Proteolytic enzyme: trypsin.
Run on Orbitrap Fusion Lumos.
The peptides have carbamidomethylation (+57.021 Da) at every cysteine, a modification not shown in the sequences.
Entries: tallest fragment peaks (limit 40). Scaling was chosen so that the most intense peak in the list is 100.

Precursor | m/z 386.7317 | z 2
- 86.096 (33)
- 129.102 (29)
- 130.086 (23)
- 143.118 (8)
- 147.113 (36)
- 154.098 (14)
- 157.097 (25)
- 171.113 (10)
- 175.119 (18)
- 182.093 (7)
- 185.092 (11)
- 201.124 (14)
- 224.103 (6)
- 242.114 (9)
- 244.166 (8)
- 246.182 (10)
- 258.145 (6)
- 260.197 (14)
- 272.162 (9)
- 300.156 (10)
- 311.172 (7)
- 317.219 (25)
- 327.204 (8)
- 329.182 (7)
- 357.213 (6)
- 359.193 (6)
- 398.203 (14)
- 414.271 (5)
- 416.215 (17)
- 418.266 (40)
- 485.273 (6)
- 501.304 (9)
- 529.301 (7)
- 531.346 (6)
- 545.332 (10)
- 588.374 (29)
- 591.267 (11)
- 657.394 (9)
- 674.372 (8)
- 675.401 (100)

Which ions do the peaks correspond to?
675.401 y7 | 418.266 y4 | 147.113 y1 | 86.096 Imm-L/I | 588.374 y6 | 129.102 y1-H2O | 317.219 y3 | 157.097 a2 | 130.086 y1-NH3 | 260.197 y2 | 201.124 y4-NH3++ | 185.092 b2 | 171.113 int. GI | 272.162 int. GIT | 242.114 b3 | 657.394 y7-H2O | 143.118 int. GI-CO | 329.182 int. GITG | 224.103 b3-H2O | 531.346 y5 | 258.145 int. SGI | 359.193 int. SGIT

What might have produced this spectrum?
PSGITGLK
Estimated confidence: 99%

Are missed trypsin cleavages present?
None.

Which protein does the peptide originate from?
Uncharacterized protein (g.17744, A0A1B6F1K6, Cuerna arida), residues 29 to 36.

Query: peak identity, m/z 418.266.
It is y4 at m/z 418.266: the last 4 residues (TGLK), charge 1+.